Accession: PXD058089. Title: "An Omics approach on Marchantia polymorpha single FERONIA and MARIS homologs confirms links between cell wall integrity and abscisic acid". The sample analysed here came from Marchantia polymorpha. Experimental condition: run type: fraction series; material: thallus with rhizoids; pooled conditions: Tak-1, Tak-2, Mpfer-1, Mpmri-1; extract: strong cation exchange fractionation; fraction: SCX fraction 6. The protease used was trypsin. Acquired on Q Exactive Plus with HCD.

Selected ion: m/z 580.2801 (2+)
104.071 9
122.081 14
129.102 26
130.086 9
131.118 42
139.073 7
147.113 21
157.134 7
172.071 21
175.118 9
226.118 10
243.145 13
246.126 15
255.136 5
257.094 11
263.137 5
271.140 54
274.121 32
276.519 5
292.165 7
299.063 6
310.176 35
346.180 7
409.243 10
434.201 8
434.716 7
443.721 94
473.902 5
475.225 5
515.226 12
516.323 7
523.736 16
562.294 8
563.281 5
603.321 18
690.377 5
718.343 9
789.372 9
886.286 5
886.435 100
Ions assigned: 175.118 [y1], 346.180 [y3], 475.225 [y4], 603.321 [y5], 718.343 [y6], 886.435 [y8], 443.721 [y8++], 523.736 [y9++], 274.121 [b2], 434.716 [y8-H2O++], 515.226 [y9-NH3++], 246.126 [a2], 172.071 [internal GN]
Top hit: LC[+57.0215]PADKEGNR [0.99]
Modified residues: carbamidomethylation on C2 | Calculated mass: 1158.5452 Da | Error: +0.4 ppm | Matched intensity: 50% | Bond coverage: 7 of 9 | Taxon: Marchantia polymorpha | Measured neutral mass: 1158.546 Da